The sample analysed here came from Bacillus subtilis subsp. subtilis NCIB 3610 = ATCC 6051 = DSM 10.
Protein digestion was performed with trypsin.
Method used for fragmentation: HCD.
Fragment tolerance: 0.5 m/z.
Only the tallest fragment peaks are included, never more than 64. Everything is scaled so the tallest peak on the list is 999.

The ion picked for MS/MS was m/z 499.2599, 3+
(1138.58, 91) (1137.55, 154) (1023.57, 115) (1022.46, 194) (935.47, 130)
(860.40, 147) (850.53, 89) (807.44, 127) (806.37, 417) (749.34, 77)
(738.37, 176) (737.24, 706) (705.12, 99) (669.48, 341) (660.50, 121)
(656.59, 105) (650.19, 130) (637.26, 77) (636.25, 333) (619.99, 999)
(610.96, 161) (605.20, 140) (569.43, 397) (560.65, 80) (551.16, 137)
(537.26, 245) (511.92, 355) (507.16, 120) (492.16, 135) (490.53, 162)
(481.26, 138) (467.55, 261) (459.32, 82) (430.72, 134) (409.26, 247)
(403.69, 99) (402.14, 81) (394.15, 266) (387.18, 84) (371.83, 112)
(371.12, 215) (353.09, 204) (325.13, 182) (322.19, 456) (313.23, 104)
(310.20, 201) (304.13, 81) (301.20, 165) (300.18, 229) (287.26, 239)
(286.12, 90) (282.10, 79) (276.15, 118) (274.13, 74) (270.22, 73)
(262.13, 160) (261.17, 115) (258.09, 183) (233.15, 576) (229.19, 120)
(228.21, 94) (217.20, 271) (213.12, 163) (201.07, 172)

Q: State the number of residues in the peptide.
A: 14 residues.

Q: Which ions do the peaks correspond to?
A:
258.09,b3
262.13,y2
403.69,y7++
409.26,y3
430.72,b9++
511.92,y9++
537.26,y4
569.43,y10++
619.99,y11++
636.25,y5
637.26,y5 M+1
669.48,y12++
705.12,y13++
749.34,y6
806.37,y7
807.44,y7 M+1
860.40,b9
935.47,y8
1022.46,y9
1023.57,y9 M+1
1137.55,y10
1138.58,y10 M+1

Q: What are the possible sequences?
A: SAVTDSEGIVKFDK
Chance of being right: 0.99

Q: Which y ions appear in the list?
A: y2, y3, y4, y5, y6, y7, y8, y9, y10, y11, y12 and y13.

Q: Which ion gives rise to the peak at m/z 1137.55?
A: m/z 1137.55 is identified as y10, representing the last 10 residues (DSEGIVKFDK), charge 1+.

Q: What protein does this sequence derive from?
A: Tryptophan--tRNA ligase (trpS, P21656), residues 220 to 233.